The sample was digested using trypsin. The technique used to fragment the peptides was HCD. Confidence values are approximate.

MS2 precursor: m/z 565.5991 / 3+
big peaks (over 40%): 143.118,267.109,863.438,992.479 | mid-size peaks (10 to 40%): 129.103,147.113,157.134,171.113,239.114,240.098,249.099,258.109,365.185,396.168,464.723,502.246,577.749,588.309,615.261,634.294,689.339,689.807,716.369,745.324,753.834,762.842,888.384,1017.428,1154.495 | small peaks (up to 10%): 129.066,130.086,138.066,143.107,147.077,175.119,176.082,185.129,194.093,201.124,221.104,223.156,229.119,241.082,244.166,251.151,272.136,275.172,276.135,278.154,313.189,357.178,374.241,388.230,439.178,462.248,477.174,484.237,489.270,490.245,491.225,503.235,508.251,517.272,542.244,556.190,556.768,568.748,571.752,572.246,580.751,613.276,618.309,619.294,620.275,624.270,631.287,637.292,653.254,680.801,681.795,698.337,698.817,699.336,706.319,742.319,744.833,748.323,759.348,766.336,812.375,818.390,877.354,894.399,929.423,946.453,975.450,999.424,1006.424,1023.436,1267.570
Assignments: 147.113 y1, 278.154 y2, 365.185 y3, 502.246 y4, 631.287 y5, 759.348 y6, 888.384 y7, 1017.428 y8, 1154.495 y9, 577.749 y9 2+, 1267.570 y10, 634.294 y10 2+, 762.842 y12 2+, 812.375 y13 2+, 171.113 b2, 129.103 y1-H2O, 130.086 y1-NH3, 484.237 y4-H2O, 613.276 y5-H2O, 742.319 y6-NH3, 999.424 y8-H2O, 568.748 y9-H2O 2+, 689.807 y11-NH3 2+, 753.834 y12-H2O 2+, 766.336 b13-NH3 2+, 143.118 a2, 357.178 VEQ internal, 508.251 EQLH internal
Peptide candidates:
1) AVEQLHEEQEHSMK	very high
Modifications: none | Chemical formula: C70H111N21O26S | Calculated monoisotopic mass: 1693.7730 Da | Precursor error: +1.5 ppm | Intensity explained: 40% | Cleavages seen: 12 of 13 | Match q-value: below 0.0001 | Neutral mass: 1693.775 Da | Order taken from the database: E3-Q4
Probably mixed in: HEFQAEVNR (2+), giving 175.119 y1, 267.109 b2, 388.230 y3, 517.272 y4, 588.309 y5, 716.369 y6, 863.438 y7, 992.479 y8